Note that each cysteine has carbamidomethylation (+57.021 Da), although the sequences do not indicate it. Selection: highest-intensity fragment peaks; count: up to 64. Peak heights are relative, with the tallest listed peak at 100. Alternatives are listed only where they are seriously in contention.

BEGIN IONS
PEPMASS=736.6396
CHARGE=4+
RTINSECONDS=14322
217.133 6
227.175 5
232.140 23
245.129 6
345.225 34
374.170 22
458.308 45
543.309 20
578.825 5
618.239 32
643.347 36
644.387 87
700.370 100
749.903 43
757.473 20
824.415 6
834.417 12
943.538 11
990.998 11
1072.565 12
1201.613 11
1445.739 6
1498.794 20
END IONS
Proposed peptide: VVEHLTHVLGAENVPFEEDALWLLGR - 80% / VVEHLSHVLAAENVPFEEDALWLLGR - 5%
More than one peptide fits the precursor and some of the fragments.
Measured neutral mass: 2942.529 Da
Peak annotations (best match): 700.37 (b13++), 644.39 (y5), 458.31 (y4), 749.90 (b14++), 643.35 (b12++), 345.23 (y3), 618.24 (internal PFEED), 232.14 (y2), 374.17 (internal PFE), 757.47 (y6), 543.31 (b10++), 1498.79 (b14), 1072.57 (y9), 1201.61 (y10), 943.54 (y8), 217.13 (internal PF-CO), 1445.74 (y12), 245.13 (internal PF), 578.83 (b11++), 227.18 (internal LL)

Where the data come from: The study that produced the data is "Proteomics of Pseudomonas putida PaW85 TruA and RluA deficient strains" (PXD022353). The biological source of the sample is Pseudomonas putida KT2440. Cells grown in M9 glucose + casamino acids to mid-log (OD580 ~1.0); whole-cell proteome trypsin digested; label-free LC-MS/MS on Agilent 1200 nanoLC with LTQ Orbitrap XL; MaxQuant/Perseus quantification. The sample: strain: PaW85 (KT2440 isogenic); material: whole cells; genotype: wild type; medium: M9 glucose + casamino acids; time: mid-log phase. The peptides result from digestion with trypsin. Measured on LTQ Orbitrap XL.